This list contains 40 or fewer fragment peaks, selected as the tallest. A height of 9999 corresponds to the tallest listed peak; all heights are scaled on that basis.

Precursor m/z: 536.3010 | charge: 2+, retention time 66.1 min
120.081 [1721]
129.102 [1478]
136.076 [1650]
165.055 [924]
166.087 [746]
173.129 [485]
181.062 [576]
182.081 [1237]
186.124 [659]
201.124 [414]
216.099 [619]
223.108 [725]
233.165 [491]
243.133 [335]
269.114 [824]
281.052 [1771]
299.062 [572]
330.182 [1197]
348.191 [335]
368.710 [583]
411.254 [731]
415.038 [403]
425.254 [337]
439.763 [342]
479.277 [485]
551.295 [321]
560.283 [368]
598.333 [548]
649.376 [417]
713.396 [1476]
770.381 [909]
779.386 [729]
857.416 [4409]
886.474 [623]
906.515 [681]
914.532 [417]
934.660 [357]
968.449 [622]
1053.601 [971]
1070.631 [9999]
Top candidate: GKVNIHSIGF
Confidence: 99%
Mods: none | Monoisotopic mass: 1070.5873 Da | Explained intensity: 18% | Bonds covered: 6 of 9 | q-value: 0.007 | Protein: Galectin-8 (LGALS8, O00214) | Position in protein: 142-151 | Taxon: Homo sapiens | Measured neutral mass: 1070.587 Da
Identified fragments: 166.087 [y1], 223.108 [y2], 560.283 [y5], 886.474 [y8], 186.124 [b2], 649.376 [b6], 368.710 [b7(2+)], 425.254 [b8(2+)], 906.515 [b9], 770.381 [y7-NH3], 120.081 [imm F]

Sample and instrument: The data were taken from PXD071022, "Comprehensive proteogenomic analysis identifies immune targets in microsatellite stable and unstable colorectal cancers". Sample from Homo sapiens. HLA class I immunopeptidomics of primary colorectal tumours was combined with matched RNA-seq. The aim was to find tumour-associated and aberrantly expressed tumour-specific antigens, and to test whether microsatellite-stable tumours are antigen poor compared with microsatellite-unstable ones. Each tumour gave one immunoprecipitation, injected twice. The sample: material: primary tumor tissue (colon); clinical group: colorectal adenocarcinoma; extract: HLA class I peptides (W6/32 immunoprecipitation). Protease treatment was omitted before the peptides were measured. Data acquired on Orbitrap Ascend.